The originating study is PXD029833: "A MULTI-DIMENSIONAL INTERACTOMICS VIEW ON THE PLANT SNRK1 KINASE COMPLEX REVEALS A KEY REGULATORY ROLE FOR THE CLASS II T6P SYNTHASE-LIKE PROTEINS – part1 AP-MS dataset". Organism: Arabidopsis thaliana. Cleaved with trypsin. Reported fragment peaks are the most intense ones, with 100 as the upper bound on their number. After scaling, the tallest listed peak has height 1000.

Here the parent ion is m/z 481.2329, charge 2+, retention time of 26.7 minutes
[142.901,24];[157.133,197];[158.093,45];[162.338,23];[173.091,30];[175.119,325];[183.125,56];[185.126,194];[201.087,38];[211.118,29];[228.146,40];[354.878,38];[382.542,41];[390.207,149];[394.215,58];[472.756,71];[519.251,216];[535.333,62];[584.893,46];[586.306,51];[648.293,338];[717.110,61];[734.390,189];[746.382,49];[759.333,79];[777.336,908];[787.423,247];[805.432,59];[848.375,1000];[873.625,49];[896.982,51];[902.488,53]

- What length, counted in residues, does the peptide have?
  8 amino acid residues.

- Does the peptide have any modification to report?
  The answer is no.

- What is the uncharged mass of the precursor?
  Applying (m/z − 1.00728) × 2 yields 960.451 Da.

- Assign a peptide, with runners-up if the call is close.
  IAEEESQR, confident

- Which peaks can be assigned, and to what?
  157.133 = a2; 158.093 = y1-NH3; 173.091 = internal AE-CO; 175.119 = y1; 185.126 = b2; 201.087 = internal AE; 390.207 = y3; 519.251 = y4; 648.293 = y5; 759.333 = y6-H2O; 777.336 = y6; 848.375 = y7